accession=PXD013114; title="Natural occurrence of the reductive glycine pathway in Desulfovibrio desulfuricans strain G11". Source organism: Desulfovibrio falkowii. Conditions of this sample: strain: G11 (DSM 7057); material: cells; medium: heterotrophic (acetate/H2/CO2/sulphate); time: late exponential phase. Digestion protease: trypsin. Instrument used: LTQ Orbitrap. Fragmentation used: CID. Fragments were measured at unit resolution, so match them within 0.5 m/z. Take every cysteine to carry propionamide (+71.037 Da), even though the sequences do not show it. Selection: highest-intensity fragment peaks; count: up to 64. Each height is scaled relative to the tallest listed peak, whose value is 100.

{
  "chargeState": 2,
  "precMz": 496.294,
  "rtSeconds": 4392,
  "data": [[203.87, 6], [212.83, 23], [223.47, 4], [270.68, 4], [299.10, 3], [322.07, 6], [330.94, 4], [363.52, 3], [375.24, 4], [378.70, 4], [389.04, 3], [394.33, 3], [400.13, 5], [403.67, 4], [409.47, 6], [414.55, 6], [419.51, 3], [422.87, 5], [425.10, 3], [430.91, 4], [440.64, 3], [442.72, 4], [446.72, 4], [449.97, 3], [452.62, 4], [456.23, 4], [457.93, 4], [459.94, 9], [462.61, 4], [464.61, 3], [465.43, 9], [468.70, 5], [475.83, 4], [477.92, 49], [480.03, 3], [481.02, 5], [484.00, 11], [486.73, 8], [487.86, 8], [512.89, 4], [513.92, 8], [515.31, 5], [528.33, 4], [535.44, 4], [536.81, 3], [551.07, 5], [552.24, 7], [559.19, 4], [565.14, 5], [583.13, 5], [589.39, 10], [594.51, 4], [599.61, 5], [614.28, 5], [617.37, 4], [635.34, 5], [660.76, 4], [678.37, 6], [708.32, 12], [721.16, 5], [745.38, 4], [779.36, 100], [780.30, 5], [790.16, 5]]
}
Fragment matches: y6 (708.32), y7 +A (779.36), b2 +VL (212.83), y7 isotope (780.30)
Peptide call: VLADLAVYK
Estimated confidence: 0.95
Lower-ranked matches: n/a
Molecular formula: C47H78N10O13; Intensity explained: 30%; Bond coverage: 2 of 8; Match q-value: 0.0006; Observed mass: 990.573 Da; Order not shown by the fragments: V1-L2, D4-K9